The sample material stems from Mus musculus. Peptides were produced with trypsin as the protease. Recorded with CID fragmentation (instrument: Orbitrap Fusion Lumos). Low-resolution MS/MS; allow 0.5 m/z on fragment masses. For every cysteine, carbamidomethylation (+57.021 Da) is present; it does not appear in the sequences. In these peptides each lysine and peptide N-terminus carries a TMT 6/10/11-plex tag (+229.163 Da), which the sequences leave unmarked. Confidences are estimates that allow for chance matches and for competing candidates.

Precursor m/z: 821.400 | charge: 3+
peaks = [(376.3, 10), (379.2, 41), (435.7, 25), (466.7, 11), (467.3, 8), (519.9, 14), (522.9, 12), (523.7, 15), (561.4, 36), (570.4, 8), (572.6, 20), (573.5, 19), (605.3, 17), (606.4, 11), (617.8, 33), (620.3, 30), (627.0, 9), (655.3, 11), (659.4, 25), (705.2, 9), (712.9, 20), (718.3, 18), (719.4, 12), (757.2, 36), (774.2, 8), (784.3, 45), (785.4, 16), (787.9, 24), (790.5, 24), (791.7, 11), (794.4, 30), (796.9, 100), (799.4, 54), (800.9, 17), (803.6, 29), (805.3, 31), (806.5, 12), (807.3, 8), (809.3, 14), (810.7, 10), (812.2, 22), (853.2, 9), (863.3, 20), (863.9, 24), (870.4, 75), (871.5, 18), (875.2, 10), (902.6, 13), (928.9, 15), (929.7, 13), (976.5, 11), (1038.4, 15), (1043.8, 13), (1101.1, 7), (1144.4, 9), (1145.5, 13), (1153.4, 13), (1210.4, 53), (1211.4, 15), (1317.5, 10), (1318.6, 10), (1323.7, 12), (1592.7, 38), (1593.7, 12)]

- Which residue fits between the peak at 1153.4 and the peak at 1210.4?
  Gap 57.0: glycine (G), residue mass 57.0.

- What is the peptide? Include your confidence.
  - SATMHLPATIGDYTDFYSSR - 99%

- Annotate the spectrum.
  659.4 y5 | 774.2 y6 | 875.2 y7 | 1153.4 y9 | 1210.4 y10 | 1592.7 y14 | 796.9 y14²⁺ | 853.2 y15²⁺ | 620.3 b4 | 757.2 b5 | 379.2 b5²⁺ | 870.4 b6 | 435.7 b6²⁺ | 570.4 b9²⁺ | 627.0 b10²⁺ | 655.3 b11²⁺ | 794.4 b13²⁺ | 902.6 b15²⁺ | 976.5 b16²⁺ | 1101.1 b18²⁺ | 1144.4 b19²⁺ | 787.9 y14-H2O²⁺ | 617.8 b10-H2O²⁺ | 519.9 b8²⁺ or y8²⁺ | 712.9 y12²⁺ or b12²⁺ | 1038.4 y8 or b8 | 871.5 b6 M+1 | 1211.4 y10 M+1 | 1593.7 y14 M+1

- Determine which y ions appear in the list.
  y5, y6, y7, y9, y10, y14 and y15.

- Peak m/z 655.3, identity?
  The ion at m/z 655.3 is b11²⁺, corresponding to the first 11 residues (SATMHLPATIG), charge 2+.

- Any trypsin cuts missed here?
  No, none.